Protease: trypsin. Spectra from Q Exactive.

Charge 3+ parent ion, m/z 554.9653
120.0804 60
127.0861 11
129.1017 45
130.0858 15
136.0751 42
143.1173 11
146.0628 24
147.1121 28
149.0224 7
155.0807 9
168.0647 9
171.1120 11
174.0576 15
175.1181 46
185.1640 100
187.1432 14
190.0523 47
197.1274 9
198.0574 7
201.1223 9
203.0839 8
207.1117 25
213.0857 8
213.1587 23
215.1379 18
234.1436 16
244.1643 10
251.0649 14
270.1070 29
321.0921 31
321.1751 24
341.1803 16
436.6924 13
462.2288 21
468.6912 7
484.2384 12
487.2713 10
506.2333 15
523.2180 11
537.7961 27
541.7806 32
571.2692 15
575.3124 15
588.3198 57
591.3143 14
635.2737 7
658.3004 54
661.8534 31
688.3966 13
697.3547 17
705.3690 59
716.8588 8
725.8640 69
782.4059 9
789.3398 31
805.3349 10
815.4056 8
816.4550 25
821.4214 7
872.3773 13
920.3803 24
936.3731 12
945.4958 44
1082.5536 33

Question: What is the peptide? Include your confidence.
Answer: VIGPDVHEQLLSAER
Confidence: 0.99
Alternative assignments: none found

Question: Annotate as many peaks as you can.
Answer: 185.16 a2 | 725.86 y13 2+ | 175.12 y1 | 945.50 y8 | 1082.55 y9 | 541.78 y9 2+ | 270.11 internal GPD | 816.46 y7 | 213.16 b2 | 462.23 y4 | 697.35 y12 2+ | 575.31 y5 | 591.31 y10 2+ | 688.40 y6 | 782.41 y14 2+ | 716.86 y13-H2O 2+

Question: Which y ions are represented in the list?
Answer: y1, y4, y5, y6, y7, y8, y9, y10, y12, y13 and y14.